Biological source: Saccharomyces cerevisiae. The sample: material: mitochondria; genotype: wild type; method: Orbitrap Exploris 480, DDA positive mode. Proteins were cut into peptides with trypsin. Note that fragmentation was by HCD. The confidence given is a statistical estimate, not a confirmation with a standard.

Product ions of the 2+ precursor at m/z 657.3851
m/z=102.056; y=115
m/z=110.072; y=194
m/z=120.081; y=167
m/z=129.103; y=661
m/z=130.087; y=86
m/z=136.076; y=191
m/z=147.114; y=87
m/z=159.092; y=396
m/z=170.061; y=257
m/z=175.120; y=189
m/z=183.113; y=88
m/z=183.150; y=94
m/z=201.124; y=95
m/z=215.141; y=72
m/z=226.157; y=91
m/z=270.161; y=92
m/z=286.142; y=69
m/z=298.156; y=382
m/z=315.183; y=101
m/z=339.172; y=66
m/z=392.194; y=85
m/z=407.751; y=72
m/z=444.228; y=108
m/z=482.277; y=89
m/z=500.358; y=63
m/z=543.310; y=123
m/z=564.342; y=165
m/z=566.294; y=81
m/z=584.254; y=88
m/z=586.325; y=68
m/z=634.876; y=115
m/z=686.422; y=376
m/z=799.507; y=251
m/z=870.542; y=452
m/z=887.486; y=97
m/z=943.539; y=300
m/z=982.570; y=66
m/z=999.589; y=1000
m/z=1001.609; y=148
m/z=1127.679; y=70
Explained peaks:
imm E 102.056
imm W 159.092
y1+ 175.120
b2-NH3+ 298.156
b2+ 315.183
b3+ 444.228
y4+ 500.358
y10++ 564.342
y6+ 686.422
y7+ 799.507
y8+ 870.542
y9-NH3+ 982.570
y9+ 999.589
y10+ 1127.679
Candidate: WKEALGELVIR
Estimated probability: 99%
Mods: none | Chemical formula: C61H100N16O16 | Explained intensity: 51% | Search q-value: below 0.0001 | Protein: Protein CBP3, mitochondrial (CBP3, P21560) | Protein's organism: Saccharomyces cerevisiae